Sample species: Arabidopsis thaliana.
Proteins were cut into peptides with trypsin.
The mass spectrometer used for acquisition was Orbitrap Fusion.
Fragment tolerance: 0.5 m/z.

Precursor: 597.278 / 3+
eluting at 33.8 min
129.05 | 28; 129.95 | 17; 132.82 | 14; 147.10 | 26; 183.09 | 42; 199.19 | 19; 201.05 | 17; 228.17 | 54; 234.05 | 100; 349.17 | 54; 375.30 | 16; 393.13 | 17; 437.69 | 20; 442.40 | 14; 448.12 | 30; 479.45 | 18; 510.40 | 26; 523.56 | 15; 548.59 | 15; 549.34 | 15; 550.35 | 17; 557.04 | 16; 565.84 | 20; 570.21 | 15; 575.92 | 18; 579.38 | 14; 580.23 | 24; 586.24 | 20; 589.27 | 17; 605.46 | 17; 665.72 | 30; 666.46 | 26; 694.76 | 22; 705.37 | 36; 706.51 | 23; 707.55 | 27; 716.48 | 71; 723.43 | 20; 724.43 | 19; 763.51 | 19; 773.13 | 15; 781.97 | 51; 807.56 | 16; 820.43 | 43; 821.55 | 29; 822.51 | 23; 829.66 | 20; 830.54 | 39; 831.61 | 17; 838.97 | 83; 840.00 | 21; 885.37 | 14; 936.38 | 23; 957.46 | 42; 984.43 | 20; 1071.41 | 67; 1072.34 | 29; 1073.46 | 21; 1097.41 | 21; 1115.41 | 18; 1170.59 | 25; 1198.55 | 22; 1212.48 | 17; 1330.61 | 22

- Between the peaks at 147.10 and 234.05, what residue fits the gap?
  The gap equals 86.95 and corresponds to serine (S), which has a residue mass of 87.03.

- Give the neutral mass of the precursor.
  1788.812 Da [(m/z − 1.00728) × 3].

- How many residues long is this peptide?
  16 residues long.

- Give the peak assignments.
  {"y1-H2O": 129.05, "y1": 147.10, "b2": 228.17, "y2": 234.05, "y3": 349.17, "y4": 448.12, "y9^2": 479.45, "y11^2 or y6-H2O": 586.24, "y12^2": 665.72, "y7": 705.37, "y13^2": 716.48, "y14^2": 781.97, "y8": 820.43, "y8 13C": 821.55, "y15^2": 838.97, "y9": 957.46, "y10": 1071.41, "y10 13C": 1072.34, "y11": 1170.59, "y12": 1330.61}

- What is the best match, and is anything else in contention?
  INMTC[+57.0215]VNHDTGVVDSK [0.99]

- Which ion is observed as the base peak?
  What appears at m/z 234.05 is y2, namely the last 2 residues (SK), charge 1+.

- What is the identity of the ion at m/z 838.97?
  m/z 838.97 represents y15^2, namely the last 15 residues (NMTCVNHDTGVVDSK), charge 2+.

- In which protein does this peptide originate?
  Ubiquitin-conjugating enzyme E2 variant 1C (UEV1C, Q9SJ44), residues 88 to 103; number of other genes with the same peptide: 2.